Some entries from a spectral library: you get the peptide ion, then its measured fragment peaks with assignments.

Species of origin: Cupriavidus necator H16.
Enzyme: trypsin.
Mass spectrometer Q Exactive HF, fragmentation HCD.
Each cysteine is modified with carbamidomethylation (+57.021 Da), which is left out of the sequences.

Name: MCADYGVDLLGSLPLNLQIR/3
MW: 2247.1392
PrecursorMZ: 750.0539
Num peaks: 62
171.113 1 int. LG
175.119 4 y1
183.149 4 int. LP-CO
201.123 2 int. SL
211.144 2 int. LP
215.103 1 int. VD
229.118 1 int. DL
240.134 5 int. LGS-H2O
258.145 1 int. LGS
272.105 1
272.123 1 int. GVD
288.203 2 y2
292.078 4 b2
298.103 1
325.187 2 int. PLN
347.102 3 int. CAD
363.115 1 b3
369.141 1
399.151 2
416.261 2 y3
427.266 12 y7^2
435.187 2 int. DYGV
438.271 1 int. LPLN
456.664 2
475.226 1
478.142 4 b4
513.207 4
529.346 2 y4
566.330 2 int. PLNLQ
569.749 2
598.260 1
613.210 1 a5
615.360 2
621.252 1
641.205 4 b5
643.388 8 y5
666.254 2
679.411 1 int. PLNLQI
698.227 5 b6
714.426 2
727.380 1
756.473 5 y6
797.296 5 b7
827.514 1
836.499 4 y7-NH3
853.525 100 y7
862.441 2
898.442 1
912.322 23 b8
928.559 4
966.608 5 y8
999.595 5
1007.387 2 b9-H2O
1025.406 15 b9
1053.641 6 y9
1092.654 2 y10-H2O
1110.663 24 y10
1118.528 2
1138.488 2 b10
1223.747 4 y11
1264.533 3 b12-H2O
1282.544 1 b12
P(correct): 0.99